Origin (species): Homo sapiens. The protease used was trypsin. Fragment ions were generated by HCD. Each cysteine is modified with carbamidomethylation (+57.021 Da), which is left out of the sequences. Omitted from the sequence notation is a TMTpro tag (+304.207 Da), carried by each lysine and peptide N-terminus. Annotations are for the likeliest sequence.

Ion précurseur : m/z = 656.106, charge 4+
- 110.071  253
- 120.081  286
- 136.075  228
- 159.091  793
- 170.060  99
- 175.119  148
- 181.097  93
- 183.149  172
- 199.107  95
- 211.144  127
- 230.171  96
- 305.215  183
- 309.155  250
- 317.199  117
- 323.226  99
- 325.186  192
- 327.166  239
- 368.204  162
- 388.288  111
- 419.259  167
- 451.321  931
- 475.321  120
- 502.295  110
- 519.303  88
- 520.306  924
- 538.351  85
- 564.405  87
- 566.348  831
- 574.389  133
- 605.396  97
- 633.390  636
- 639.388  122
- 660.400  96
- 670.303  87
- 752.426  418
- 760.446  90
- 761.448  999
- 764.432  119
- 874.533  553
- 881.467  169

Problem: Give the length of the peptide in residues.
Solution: Length: 17 residues.

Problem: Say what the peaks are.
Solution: 451.321 [y1 +K] | 566.348 [y2 +D] | 752.426 [y3 +W] | 881.467 [y4 +E] | 419.259 [b1 +N] | 520.306 [b2 +T] | 633.390 [b3 +I] | 761.448 [b4 +Q] | 874.533 [b5 +L] | 368.204 [y3-NH3 2+] | 502.295 [b2-H2O] | 605.396 [a3] | 181.097 [internal PT-H2O] | 183.149 [internal LP-CO] | 199.107 [internal PT] | 211.144 [internal LP] | 309.155 [internal PTQ-H2O] | 325.186 [internal PLN] | 327.166 [internal PTQ] | 670.303 [internal PLNSEE] | 159.091 [imm W] | 305.215 [cleaved tag]

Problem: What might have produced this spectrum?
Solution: NTIQLPTQPLNSEEWDK
Estimated confidence: 99%

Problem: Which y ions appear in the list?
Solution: y1, y2, y3 and y4.